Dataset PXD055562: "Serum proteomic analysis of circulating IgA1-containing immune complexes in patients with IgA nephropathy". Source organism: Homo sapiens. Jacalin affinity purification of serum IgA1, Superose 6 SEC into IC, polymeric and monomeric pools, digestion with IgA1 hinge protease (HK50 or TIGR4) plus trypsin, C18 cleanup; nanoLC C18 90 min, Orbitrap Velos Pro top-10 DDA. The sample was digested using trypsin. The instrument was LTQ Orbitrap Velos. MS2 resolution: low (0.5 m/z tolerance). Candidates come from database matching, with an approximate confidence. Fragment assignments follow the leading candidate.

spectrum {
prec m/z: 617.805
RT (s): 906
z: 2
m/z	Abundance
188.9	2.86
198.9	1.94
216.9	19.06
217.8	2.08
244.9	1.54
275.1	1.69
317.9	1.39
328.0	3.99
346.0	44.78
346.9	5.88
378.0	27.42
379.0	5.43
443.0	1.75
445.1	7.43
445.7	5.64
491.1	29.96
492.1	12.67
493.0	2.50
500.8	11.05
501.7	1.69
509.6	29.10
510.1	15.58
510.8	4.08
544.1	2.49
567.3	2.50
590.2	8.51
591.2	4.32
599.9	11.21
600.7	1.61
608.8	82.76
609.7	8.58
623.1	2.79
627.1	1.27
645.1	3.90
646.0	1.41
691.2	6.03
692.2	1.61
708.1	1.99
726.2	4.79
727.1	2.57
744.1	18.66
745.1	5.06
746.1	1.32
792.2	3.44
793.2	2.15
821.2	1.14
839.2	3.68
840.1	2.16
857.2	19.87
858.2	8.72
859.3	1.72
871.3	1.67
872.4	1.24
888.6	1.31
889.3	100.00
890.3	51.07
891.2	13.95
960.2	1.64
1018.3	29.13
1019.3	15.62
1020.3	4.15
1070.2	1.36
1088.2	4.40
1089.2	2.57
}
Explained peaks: 275.1 = y2, 378.0 = y3, 491.1 = y4, 590.2 = y5, 691.2 = y6, 792.2 = y7, 889.3 = y8, 445.1 = y8^2, 1018.3 = y9, 509.6 = y9^2, 567.3 = y10^2, 216.9 = b2, 346.0 = b3, 544.1 = b5, 645.1 = b6, 744.1 = b7, 857.2 = b8, 1088.2 = b10, 500.8 = y9-H2O^2, 198.9 = b2-H2O, 328.0 = b3-H2O, 627.1 = b6-H2O, 726.2 = b7-H2O, 839.2 = b8-H2O, 188.9 = a2, 608.8 = precursor-H2O^2, 379.0 = y3 iso1, 492.1 = y4 iso1, 591.2 = y5 iso1, 646.0 = b6 iso1, 692.2 = y6 iso1, 727.1 = b7-H2O iso1, 745.1 = b7 iso1, 793.2 = y7 iso1, 840.1 = b8-H2O iso1, 858.2 = b8 iso1, 890.3 = y8 iso1, 1019.3 = y9 iso1, 1089.2 = b10 iso1
Proposed peptides:
1. TDEPTTVICQK (99%)
PTMs: none
Chemical formula: C51H87N13O20S
Calculated mass: 1233.5911 Da
Share of listed intensity explained: 86%
Bond coverage: 10 of 10
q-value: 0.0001
From protein: C4b-binding protein alpha chain (C4BPA, P04003)
Protein positions: 340-350
Species: Homo sapiens
Observed mass: 1233.595 Da
Order not fixed by the main ion series: none